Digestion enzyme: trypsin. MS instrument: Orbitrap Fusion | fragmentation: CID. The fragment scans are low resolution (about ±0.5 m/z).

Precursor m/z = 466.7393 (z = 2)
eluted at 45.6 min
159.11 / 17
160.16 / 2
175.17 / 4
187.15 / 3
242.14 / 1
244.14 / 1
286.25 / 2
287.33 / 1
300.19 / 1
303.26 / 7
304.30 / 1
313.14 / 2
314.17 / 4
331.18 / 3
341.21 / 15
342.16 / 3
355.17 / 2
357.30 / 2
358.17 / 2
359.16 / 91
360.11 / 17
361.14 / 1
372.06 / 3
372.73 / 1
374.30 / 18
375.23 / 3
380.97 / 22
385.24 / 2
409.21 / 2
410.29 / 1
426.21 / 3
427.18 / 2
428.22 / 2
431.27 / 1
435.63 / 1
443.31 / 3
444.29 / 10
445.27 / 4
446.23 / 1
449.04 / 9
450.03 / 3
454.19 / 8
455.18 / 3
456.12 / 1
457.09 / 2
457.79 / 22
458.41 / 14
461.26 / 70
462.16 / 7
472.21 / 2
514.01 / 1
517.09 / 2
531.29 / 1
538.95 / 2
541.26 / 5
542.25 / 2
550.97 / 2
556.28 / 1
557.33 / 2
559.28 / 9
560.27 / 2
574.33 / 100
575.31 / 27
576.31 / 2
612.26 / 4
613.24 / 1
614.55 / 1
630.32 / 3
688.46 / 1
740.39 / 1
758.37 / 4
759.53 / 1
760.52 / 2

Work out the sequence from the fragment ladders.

The neutral mass of the precursor (m/z 466.7393, 2+) is 931.464 Da.

Reading from the C-terminal end, the y series starts at water plus a proton (19.018):
y1 175.17: +156.15 = R
y2 303.26: +128.09 = K/Q
y3 374.30: +71.04 = A
y4 461.26: +86.96 = S
y5 574.33: +113.07 = L/I
Step from the final y ion to the whole peptide (MH+): 358.14 = a gap, left open

Start at 1.007 (a proton) and follow the b series from the N-terminus:
b 359.16: +358.15 = a gap, left open
b 559.28: +200.12 = possibly A + E, or L/I + S, or T + V
b 630.32: +71.04 = A
b 758.37: +128.05 = K/Q
From: last b ion; to: whole peptide (MH+ - H2O); difference: 156.09 = R

These steps get as far as [gap 358.15]LSA(K/Q)R, leaving the gaps open. L = Leu or Ile.

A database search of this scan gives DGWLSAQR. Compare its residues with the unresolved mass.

DGW weighs 358.128, for the gap of 358.15.
The whole peptide comes to 931.451 Da, against 931.464 measured.

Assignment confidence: confident, 99%
Peak annotations:
imm. W 159.11
y1 175.17
y2-NH3 286.25
y2 303.26
a3 331.18
b3-H2O 341.21
y3-NH3 357.30
b3 359.16
b3 isotope 360.11
y3 374.30
y3 isotope 375.23
y6++ 380.97
y7++ 409.21
y4-H2O 443.31
y4-NH3 or a4 444.29
b4-H2O 454.19
b4-H2O isotope 455.18
parent-H2O++ 457.79
y4 461.26
y4 isotope 462.16
b5-H2O 541.26
b5-H2O isotope 542.25
y5-NH3 557.33
b5 559.28
b5 isotope 560.27
y5 574.33
y5 isotope 575.31
b6-H2O 612.26
b6-H2O isotope 613.24
b6 630.32
b7 758.37
b7 isotope 759.53